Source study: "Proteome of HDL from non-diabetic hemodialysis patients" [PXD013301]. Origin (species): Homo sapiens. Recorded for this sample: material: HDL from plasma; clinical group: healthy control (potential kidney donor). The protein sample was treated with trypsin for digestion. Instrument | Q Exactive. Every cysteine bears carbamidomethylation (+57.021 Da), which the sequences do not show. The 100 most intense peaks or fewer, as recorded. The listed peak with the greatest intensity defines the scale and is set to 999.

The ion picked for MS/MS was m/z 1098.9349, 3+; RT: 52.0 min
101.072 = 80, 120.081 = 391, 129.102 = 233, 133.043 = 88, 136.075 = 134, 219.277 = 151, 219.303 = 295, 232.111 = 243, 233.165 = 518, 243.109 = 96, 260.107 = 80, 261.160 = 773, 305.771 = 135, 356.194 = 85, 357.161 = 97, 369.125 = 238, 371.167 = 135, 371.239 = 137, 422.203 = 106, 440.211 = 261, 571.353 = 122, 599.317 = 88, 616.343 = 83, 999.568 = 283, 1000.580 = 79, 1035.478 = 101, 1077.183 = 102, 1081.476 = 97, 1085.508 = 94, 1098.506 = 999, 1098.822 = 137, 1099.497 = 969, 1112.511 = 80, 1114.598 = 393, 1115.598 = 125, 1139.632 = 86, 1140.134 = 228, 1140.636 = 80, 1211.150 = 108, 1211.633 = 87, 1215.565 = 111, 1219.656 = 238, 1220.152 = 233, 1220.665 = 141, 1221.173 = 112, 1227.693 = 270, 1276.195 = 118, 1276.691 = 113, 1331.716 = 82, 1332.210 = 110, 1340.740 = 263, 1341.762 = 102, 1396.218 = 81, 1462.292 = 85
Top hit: FLLNQQICPVLYHAGTVLLN[Deamidated]SLLDTVPVR
Confidence in the match: 90%
Next best: -
Bonds covered: 10 of 28
From protein: Phospholipid transfer protein (PLTP, P55058)
Location: 178-206
Taxon: Homo sapiens
Residues the ladder does not order: F1-L2, L3-Q5, P9-L18, S21-D24, T25-V26, P27-R29
Ion assignments:
y3	371.239
y5	571.353
y9	999.568
y10	1114.598
y11	1227.693
y21^2	1139.632
y22^2	1219.656
y23^2	1276.195
b2	261.160
b5	616.343
y22-17^2	1211.150
y24-17^2	1331.716
b5-17	599.317
a2	233.165
int NQ	243.109
int LNQ	356.194
int CPV	357.161
int NQQ	371.167
imm. Q	101.072
imm. F	120.081
imm. C(cam)	133.043
imm. Y	136.075
y9 isotope	1000.580
y10 isotope	1115.598
y21^2 isotope	1140.134
y21^2 2nd isotope	1140.636
y22^2 isotope	1220.152
y23^2 isotope	1276.691
y24-17^2 isotope	1332.210